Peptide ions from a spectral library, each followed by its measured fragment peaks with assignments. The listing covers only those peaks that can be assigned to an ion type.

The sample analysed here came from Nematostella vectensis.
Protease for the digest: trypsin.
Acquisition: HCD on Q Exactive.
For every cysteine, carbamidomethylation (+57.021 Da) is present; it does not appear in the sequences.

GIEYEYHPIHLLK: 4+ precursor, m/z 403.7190
mz[129.102]=14 = y1-H2O
mz[130.086]=14 = y1-NH3
mz[136.076]=62 = Imm-Y
mz[143.118]=100 = a2
mz[147.113]=17 = y1
mz[171.113]=9 = b2
mz[183.150]=5 = int PI-CO
mz[211.146]=1 = int PI
mz[223.156]=2 = int IH-CO
mz[235.119]=2 = int HP
mz[242.187]=1 = y2-H2O
mz[251.150]=8 = int IH
mz[255.674]=1 = y4²⁺
mz[260.197]=9 = y2
mz[265.118]=17 = int EY-CO
mz[273.134]=7 = int YH-CO
mz[275.102]=7 = int EY-H2O
mz[293.113]=4 = int EY
mz[301.129]=21 = int YH
mz[348.202]=6 = int HPI
mz[360.741]=7 = y6²⁺
mz[364.234]=4 = int IHL
mz[373.282]=5 = y3
mz[412.161]=11 = int EYH-H2O
mz[429.271]=8 = y7²⁺
mz[430.171]=9 = int EYH
mz[461.286]=11 = int PIHL
mz[510.341]=10 = y4
mz[510.804]=3 = y8²⁺
mz[566.320]=7 = y9-H2O²⁺
mz[566.821]=9 = y9-H2O²⁺ isotope
mz[574.373]=6 = int PIHLL
mz[623.427]=3 = y5
mz[720.475]=32 = y6
Estimated confidence: 99%

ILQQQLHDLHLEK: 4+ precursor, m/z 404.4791
mz[129.102]=100 = y1-H2O
mz[130.086]=85 = y1-NH3
mz[147.113]=97 = y1
mz[199.180]=82 = a2
mz[223.155]=14 = int LH-CO
mz[227.175]=16 = b2
mz[242.150]=20 = int LQ
mz[251.150]=36 = int LH
mz[253.093]=13 = int HD
mz[257.124]=14 = int QQ
mz[258.145]=41 = y2-H2O
mz[276.155]=22 = y2
mz[320.195]=20 = y5²⁺
mz[366.177]=18 = int LHD
mz[389.239]=30 = y3
mz[446.237]=52 = y7²⁺
mz[502.781]=13 = y8²⁺
mz[526.300]=20 = y4
mz[558.297]=24 = y9-NH3²⁺
mz[621.832]=26 = y10-H2O²⁺
mz[622.327]=48 = y10-NH3²⁺
mz[639.385]=17 = y5
mz[685.860]=15 = y11-H2O²⁺
mz[686.355]=39 = y11-NH3²⁺
mz[754.409]=31 = y6
mz[891.468]=18 = y7
Estimated confidence: 99%